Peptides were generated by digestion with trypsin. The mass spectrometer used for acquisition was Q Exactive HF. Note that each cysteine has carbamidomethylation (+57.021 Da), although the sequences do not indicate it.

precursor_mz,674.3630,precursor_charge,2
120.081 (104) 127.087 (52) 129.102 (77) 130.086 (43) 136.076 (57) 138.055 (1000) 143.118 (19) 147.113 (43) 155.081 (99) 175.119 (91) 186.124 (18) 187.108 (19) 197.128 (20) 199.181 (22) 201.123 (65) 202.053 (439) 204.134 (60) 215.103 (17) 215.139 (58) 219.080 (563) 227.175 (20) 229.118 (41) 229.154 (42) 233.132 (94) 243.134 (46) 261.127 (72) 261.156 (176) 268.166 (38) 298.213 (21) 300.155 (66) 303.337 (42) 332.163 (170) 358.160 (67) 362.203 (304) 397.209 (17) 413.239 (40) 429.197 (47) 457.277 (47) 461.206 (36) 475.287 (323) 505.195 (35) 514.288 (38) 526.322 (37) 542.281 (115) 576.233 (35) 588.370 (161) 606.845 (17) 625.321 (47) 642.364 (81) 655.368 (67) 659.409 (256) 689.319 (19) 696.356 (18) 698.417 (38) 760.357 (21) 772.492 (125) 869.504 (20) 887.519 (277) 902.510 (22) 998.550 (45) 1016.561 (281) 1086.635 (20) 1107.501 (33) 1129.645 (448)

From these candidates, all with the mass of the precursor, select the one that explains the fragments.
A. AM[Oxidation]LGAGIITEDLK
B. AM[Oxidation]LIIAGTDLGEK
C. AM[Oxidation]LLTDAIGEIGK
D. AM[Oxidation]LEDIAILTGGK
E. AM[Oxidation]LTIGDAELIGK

D: AM[Oxidation]LEDIAILTGGK. Looking at matched b and y ions, we get 5 for A, 5 for B, 6 for C, 17 for D and 6 for E.

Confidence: firm, 99%
Explained peaks:
y1-H2O: 129.102
y1-NH3: 130.086
y1: 147.113
b2-CH4SO: 155.081
y2-H2O: 186.124
y2-NH3: 187.108
int LT-H2O: 197.128
int IL-CO: 199.181
int DI-CO: 201.123
y2: 204.134
int LT: 215.139
b2: 219.080
int IL: 227.175
int DI: 229.118
int M[Oxidation]L-CO: 233.132
int LE: 243.134
int M[Oxidation]L: 261.127
y3: 261.156
b3-CH4SO: 268.166
int IAI: 298.213
int DIA: 300.155
b3: 332.163
int LED: 358.160
y4: 362.203
b4-CH4SO: 397.209
int DIAI: 413.239
int EDIA: 429.197
y5-H2O: 457.277
b4: 461.206
y5: 475.287
int M[Oxidation]LED: 505.195
b5: 576.233
y6: 588.370
b6-CH4SO: 625.321
precursor-CH4SO++: 642.364
y7: 659.409
b6: 689.319
b7-CH4SO: 696.356
b7: 760.357
y8: 772.492
y9-H2O: 869.504
y9: 887.519
y10-H2O: 998.550
y10: 1016.561
y11: 1129.645